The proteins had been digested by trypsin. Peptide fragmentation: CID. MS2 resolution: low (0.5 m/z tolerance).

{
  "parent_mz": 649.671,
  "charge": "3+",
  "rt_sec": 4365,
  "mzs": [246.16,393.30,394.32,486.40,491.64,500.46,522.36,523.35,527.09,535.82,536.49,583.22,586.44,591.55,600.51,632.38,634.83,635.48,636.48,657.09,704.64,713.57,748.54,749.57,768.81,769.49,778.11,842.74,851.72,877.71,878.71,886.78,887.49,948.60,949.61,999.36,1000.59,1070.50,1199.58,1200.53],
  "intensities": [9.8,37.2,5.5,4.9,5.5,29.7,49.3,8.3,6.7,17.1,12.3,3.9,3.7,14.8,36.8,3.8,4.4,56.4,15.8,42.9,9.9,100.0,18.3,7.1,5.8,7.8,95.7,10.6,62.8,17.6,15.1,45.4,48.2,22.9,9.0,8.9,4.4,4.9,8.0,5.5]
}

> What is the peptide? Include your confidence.
HIYTQDQIAEIIEFAR - confident, 99%

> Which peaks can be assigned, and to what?
- 246.16: y_2
- 393.30: y_3
- 394.32: y_3 iso1
- 500.46: b_8^2
- 522.36: y_4
- 523.35: y_4 iso1
- 527.09: b_9-H2O^2
- 535.82: b_9^2
- 586.44: y_10-H2O^2
- 591.55: b_10-H2O^2
- 600.51: b_10^2
- 635.48: y_5
- 636.48: y_5 iso1
- 657.09: b_11^2
- 704.64: b_12-H2O^2
- 713.57: b_12^2
- 748.54: y_6
- 749.57: y_6 iso1
- 778.11: b_13^2
- 842.74: b_14-H2O^2
- 851.72: b_14^2
- 877.71: y_7
- 886.78: b_15^2 or b_7
- 948.60: y_8
- 949.61: y_8 iso1
- 999.36: b_8
- 1070.50: b_9
- 1199.58: b_10
- 1200.53: b_10 iso1